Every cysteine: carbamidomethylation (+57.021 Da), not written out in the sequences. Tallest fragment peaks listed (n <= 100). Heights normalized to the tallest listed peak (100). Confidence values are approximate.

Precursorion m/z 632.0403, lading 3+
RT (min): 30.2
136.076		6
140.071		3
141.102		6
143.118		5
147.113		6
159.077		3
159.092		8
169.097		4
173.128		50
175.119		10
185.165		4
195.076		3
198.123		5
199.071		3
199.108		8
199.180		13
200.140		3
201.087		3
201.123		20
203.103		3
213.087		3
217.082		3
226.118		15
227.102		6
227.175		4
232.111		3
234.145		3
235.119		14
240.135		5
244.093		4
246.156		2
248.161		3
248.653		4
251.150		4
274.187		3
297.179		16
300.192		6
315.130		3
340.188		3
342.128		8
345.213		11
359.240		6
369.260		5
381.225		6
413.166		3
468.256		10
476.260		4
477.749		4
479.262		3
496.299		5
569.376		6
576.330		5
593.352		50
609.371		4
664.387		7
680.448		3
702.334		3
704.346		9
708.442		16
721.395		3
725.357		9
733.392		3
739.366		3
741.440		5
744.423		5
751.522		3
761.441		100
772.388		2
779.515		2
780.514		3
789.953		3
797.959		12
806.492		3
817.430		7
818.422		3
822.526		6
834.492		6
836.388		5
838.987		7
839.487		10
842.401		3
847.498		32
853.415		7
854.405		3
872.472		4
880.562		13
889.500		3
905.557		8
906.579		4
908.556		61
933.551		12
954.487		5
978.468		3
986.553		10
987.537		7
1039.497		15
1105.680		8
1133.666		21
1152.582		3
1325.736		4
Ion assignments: 175.119 -> y_1+ +R; 246.156 -> y_2+ +A; 359.240 -> y_3+ +L; 496.299 -> y_4+ +H; 248.653 -> y_4++; 593.352 -> y_5+ +P; 297.179 -> y_5++; 664.387 -> y_6+ +A; 761.441 -> y_7+ +P; 381.225 -> y_7++; 889.500 -> y_8+ +Q; 986.553 -> y_9+ +P; 1325.736 -> y_12+ +PLE; 797.959 -> y_14++ +IR; 847.498 -> y_15++ +V; 201.123 -> b_2+ +SI; 300.192 -> b_3+ +V; 569.376 -> b_5+ +IR; 779.515 -> b_7+ +PL; 908.556 -> b_8+ +E; 1133.666 -> b_10+ +PQ; 576.330 -> y_5-NH3+; 872.472 -> y_8-NH3+; 838.987 -> y_15-NH3++; 173.128 -> a_2+; 751.522 -> a_7+; 880.562 -> a_8+; 1105.680 -> a_10+; 141.102 -> int(PA-CO); 169.097 -> int(PA); 198.123 -> int(PQ-CO); 199.108 -> int(EP-CO); 226.118 -> int(PQ); 227.102 -> int(EP); 235.119 -> int(PH); 251.150 -> int(HL); 340.188 -> int(PLE); 369.260 -> int(VIR); 839.487 -> y_15-NH3++ M+1
Hits: {"SIVIRPLEPQPAPHLAR": "99%"}
Theoretical neutral mass: 1893.0949 Da; Precursor error: +2.2 ppm; Organism: Homo sapiens; Order taken from the database: S1-I2, I4-R5, P6-L7

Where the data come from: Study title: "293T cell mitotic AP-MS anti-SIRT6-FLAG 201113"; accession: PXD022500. This one is from Homo sapiens. Sample conditions: strain: HEK293T; material: cells; treatment: paclitaxel (mitotic arrest); time: mitosis; medium: DMEM with 10% fetal bovine serum; extract: anti-FLAG immunoprecipitation, in-gel digest. Protein digestion was performed with trypsin. Acquisition details: instrument Q Exactive HF, fragmentation HCD.